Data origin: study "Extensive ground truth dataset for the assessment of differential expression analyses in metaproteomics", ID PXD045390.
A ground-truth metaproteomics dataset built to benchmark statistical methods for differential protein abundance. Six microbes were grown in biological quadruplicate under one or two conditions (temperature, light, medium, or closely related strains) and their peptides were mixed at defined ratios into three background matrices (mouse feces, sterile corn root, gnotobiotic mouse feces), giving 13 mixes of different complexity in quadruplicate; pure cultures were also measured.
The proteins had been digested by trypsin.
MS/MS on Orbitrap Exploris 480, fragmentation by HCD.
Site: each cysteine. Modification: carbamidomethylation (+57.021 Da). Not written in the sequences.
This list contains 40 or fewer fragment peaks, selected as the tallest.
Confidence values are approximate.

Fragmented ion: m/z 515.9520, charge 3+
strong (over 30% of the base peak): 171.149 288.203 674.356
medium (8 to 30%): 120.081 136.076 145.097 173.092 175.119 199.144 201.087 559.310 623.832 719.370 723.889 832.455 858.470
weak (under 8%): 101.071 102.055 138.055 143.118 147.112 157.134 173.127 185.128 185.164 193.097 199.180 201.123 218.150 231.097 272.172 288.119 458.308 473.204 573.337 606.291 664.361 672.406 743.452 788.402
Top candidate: VVTEAQIIETMRR (high, 90%)
Cleavages seen: 5 of 12
Annotation:
imm Q 101.071
imm E 102.055
a2 171.149
y1 175.119
b2 199.144
y9^2+ 559.310
y10^2+ 623.832
y11^2+ 674.356
y12^2+ 723.889
y6-NH3 788.402